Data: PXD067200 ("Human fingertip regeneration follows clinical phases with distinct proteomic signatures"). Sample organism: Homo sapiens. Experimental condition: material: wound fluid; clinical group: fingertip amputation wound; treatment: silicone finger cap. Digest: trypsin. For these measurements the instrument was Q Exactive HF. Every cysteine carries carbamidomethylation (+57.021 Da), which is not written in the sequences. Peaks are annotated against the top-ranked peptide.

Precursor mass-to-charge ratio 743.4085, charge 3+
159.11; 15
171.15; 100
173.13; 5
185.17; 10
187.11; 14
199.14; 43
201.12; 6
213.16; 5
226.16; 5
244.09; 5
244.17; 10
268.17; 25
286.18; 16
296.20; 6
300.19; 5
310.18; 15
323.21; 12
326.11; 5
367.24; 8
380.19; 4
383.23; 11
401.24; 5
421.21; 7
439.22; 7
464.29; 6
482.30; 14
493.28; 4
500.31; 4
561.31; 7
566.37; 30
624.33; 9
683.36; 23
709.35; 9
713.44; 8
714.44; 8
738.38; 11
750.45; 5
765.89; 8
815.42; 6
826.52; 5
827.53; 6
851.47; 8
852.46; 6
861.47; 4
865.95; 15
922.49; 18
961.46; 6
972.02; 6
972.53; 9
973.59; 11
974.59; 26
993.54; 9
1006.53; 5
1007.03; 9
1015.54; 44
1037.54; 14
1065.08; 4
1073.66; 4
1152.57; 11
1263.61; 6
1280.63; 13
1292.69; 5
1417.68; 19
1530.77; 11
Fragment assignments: 310.18 y2+ +YK, 439.22 y3+ +E, 624.33 y5+ +GK, 738.38 y6+ +N, 851.47 y7+ +L, 1037.54 y8+ +W, 1152.57 y9+ +D, 1280.63 y10+ +Q, 1417.68 y11+ +H, 709.35 y11++, 1530.77 y12+ +L, 765.89 y12++, 815.42 y13++ +V, 865.95 y14++ +T, 922.49 y15++ +L, 972.02 y16++ +V, 1015.54 y17++ +S, 1065.08 y18++ +V, 199.14 b2+ +VV, 286.18 b3+ +S, 421.21 y3-H2O+, 1263.61 y10-NH3+, 1006.53 y17-H2O++, 1007.03 y17-NH3++, 268.17 b3-H2O+, 367.24 b4-H2O+, 171.15 a2+, 159.11 int VS-CO, 173.13 int TV-CO, 185.17 int VL-CO, 187.11 int VS, 201.12 int TV, 213.16 int VL, 244.09 int QD, 300.19 int SVL, 401.24 int SVLT, 972.53 y16++ M+1
Best hit: VVSVLTVLHQDWLNGKEYK, probability 99%
Modified residues: none
Chemical formula: C103H162N26O29
Error: +1.6 ppm
Explained intensity: 68%
Cleavages seen: 16 of 18
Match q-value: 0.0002